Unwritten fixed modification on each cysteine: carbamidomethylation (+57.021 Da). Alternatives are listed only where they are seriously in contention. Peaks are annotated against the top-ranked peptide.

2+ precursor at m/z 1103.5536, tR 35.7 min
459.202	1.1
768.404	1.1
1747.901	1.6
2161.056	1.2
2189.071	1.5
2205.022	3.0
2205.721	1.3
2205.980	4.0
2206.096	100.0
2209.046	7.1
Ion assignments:
1747.901: y(15)
459.202: b(4)
768.404: b(7) +PVI
2206.096: precursor
What it could be:
  TYGHPVIADNINQNYYPVK	tentative, 60%
Precursor neutral mass: 2205.093 Da

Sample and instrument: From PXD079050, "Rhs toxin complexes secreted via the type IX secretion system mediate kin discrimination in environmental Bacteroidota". The sample was prepared from Chryseobacterium nematophagum. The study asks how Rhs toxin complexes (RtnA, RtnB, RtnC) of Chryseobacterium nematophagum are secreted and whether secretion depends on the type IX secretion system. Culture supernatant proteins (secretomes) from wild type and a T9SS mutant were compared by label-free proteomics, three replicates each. For digestion, trypsin was used. The mass spectrometer was timsTOF HT.